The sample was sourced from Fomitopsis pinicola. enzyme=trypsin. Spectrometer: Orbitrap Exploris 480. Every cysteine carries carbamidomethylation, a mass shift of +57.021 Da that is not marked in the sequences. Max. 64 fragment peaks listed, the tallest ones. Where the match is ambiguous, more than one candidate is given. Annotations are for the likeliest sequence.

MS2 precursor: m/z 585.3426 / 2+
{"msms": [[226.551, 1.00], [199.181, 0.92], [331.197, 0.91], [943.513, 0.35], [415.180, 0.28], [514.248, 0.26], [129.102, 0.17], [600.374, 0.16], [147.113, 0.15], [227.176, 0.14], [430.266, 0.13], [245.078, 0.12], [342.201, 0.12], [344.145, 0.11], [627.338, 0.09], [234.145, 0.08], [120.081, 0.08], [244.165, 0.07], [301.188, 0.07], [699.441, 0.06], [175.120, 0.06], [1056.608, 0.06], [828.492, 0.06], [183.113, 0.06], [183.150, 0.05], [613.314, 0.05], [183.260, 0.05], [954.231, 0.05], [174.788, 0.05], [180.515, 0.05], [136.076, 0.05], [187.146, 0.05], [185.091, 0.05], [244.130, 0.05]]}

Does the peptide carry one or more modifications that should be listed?
None.

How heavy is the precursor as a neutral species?
A neutral mass of 1168.671 Da follows from (m/z − 1.00728) × 2.

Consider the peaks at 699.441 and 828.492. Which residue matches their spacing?
Spacing 129.051 -> glutamate (E), residue mass 129.043.

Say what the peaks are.
199.18 → a2
331.20 → y3
943.51 → y9
415.18 → internal DEVA
129.10 → y1-H2O
600.37 → y6
147.11 → y1
227.18 → b2
430.27 → y4
245.08 → internal DE
342.20 → b3
344.15 → internal DEV
234.15 → y2
699.44 → y7
828.49 → y8
185.09 → internal PS

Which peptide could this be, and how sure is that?
IIDEVAVVPSK
Certainty: 99%

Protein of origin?
40S ribosomal protein S17 (DAEQUDRAFT_699665, A0A165L032, Daedalea quercina), residues 34 to 44.

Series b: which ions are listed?
b2 and b3.

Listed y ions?
y1, y2, y3, y4, y6, y7, y8 and y9.